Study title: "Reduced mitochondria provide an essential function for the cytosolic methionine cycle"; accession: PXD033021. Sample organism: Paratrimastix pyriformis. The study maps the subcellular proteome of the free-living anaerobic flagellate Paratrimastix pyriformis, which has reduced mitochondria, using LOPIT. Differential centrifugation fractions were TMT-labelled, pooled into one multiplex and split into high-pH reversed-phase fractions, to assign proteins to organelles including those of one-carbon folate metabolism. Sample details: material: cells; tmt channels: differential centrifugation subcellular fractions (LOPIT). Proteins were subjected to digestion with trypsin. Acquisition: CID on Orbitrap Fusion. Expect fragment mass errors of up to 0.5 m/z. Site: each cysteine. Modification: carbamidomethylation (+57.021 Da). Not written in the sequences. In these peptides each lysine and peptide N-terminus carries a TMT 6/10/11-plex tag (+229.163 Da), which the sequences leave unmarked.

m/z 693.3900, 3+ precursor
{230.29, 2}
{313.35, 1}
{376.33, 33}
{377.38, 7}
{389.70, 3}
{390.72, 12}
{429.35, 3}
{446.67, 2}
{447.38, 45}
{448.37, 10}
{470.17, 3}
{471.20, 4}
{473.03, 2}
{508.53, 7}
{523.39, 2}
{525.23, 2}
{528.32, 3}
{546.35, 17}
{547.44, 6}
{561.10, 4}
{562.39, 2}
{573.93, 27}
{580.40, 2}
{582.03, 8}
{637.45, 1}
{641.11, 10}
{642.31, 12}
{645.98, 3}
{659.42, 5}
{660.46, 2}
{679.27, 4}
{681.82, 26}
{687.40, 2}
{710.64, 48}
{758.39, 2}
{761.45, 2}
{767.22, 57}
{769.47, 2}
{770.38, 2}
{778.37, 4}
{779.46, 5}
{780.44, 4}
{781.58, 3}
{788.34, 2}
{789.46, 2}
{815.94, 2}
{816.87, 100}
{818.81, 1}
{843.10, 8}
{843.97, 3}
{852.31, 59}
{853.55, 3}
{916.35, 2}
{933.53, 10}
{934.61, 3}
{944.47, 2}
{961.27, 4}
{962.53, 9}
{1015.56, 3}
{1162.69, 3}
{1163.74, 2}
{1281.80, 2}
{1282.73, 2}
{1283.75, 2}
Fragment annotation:
b13(2+)	816.87
b14(2+)	852.31
b12(2+)	767.22
b11(2+)	710.64
y2	447.38
y1	376.33
y3	546.35
y4-17	642.31
y2 M+1	448.37
b14-18(2+)	843.10
b9(2+)	582.03
b8(2+)	508.53
y1 M+1	377.38
y3 M+1	547.44
y2-18	429.35
b8	1015.56
b10(2+)	645.98
y3-18	528.32
b9	1162.69
b9 M+1	1163.74
b7	944.47
b7(2+)	473.03
b5	687.40
ID: EATGVEQAFQELVAK
How sure: confident, 99%
Elemental formula: C87[13C]8H154N20[15N]2O29; Bonds covered: 9 of 14; Taxon: Paratrimastix pyriformis; Neutral mass: 2077.148 Da; Residues whose order the peaks leave open: E1-V5, E6-Q7